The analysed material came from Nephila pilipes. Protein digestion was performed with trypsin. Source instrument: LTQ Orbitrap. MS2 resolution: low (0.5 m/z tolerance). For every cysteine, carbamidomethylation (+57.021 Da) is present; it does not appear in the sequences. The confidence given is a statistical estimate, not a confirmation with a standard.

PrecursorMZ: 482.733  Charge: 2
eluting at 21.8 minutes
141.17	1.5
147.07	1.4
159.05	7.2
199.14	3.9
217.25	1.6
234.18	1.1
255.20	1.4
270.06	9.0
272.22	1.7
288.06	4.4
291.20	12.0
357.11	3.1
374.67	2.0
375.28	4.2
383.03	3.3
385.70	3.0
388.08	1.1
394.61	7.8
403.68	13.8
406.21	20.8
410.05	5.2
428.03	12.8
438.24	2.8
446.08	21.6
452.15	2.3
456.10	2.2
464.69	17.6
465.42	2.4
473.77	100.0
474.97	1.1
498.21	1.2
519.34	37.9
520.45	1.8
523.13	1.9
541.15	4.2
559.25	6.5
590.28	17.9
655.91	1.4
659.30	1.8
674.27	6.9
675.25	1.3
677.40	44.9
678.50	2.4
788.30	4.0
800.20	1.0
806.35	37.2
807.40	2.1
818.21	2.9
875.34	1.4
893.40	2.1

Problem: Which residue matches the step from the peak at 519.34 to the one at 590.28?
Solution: The difference is 70.94, which corresponds to alanine (A), residue mass 71.04.

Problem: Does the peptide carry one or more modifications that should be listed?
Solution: Modifications to report: none.

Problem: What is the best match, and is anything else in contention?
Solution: ASESAIDGSK (firm, 99%)

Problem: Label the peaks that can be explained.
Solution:
147.07 y1
291.20 y3
406.21 y4
519.34 y5
590.28 y6
677.40 y7
806.35 y8
403.68 y8++
893.40 y9
159.05 b2
288.06 b3
446.08 b5
559.25 b6
674.27 b7
818.21 b9
788.30 y8-H2O
270.06 b3-H2O
357.11 b4-H2O
428.03 b5-H2O
541.15 b6-H2O
473.77 precursor-H2O++
520.45 y5 M+1
675.25 b7 M+1
678.50 y7 M+1
807.40 y8 M+1